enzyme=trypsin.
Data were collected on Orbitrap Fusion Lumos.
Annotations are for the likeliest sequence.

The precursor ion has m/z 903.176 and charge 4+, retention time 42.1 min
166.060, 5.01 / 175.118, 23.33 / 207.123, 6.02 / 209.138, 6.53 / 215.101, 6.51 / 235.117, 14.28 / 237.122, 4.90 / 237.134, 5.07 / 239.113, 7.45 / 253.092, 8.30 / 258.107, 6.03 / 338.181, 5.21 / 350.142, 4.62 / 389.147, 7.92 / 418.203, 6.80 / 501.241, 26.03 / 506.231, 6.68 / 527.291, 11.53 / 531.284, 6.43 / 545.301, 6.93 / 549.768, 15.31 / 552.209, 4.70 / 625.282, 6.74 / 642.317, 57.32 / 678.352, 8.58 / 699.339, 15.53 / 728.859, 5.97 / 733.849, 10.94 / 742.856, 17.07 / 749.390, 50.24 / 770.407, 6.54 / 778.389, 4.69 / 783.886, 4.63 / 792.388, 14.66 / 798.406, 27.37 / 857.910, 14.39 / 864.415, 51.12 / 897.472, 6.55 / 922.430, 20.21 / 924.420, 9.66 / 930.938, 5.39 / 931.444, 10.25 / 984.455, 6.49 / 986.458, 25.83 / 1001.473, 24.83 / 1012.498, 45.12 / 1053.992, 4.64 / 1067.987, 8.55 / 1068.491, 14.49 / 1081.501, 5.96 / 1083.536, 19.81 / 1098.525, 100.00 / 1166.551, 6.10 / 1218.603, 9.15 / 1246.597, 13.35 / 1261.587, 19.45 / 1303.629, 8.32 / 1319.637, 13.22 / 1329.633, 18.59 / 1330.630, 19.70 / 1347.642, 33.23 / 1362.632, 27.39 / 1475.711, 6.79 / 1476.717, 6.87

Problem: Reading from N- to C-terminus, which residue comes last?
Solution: R, that is, arginine.

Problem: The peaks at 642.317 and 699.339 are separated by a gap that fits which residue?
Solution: With a residue mass of 57.021, glycine (G) matches the gap of 57.022.

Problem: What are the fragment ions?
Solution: 175.118 [y1], 418.203 [y3], 531.284 [y4], 678.352 [y5], 749.390 [y6], 864.415 [y7], 1001.473 [y8], 501.241 [y8++], 1098.525 [y9], 549.768 [y9++], 1261.587 [y10], 1362.632 [y11], 1475.711 [y12], 527.291 [b4], 642.317 [b5], 699.339 [b6], 798.406 [b7], 897.472 [b8], 1012.498 [b9], 1083.536 [b10], 1246.597 [b11], 1347.642 [b12], 742.856 [b13++], 792.388 [b14++], 857.910 [b15++], 922.430 [b16++], 986.458 [b17++], 1067.987 [b18++], 984.455 [y8-NH3], 1081.501 [y9-NH3], 1329.633 [b12-H2O], 1330.630 [b12-NH3], 733.849 [b13-H2O++], 1166.551 [b20-NH3++], 770.407 [a7], 1218.603 [a11], 207.123 [int(PH-CO)], 209.138 [int(HV-CO)], 215.101 [int(VD)], 235.117 [int(PH)], 237.134 [int(HV)], 239.113 [int(TH)], 253.092 [int(HD)], 258.107 [int(EQ)], 338.181 [int(THV)], 350.142 [int(PHD)], 389.147 [int(MEQ)], 552.209 [int(MEQY)], 1068.491 [b18++ isotope], 1476.717 [y12 isotope]

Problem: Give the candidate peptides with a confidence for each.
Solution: RQIEN[Deamidated]GVVDAYTHVMEQYLTYPHDAFLQDR (confident, 98%)

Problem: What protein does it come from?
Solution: Iron-containing alcohol dehydrogenase (Fjoh_0760, A5FLW9), residues 184 to 213.

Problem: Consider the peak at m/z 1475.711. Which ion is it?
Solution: The identity of the m/z 1475.711 peak is y12: the last 12 residues (LTYPHDAFLQDR), charge 1+.

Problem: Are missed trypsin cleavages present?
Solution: The peptide has 1, after R1.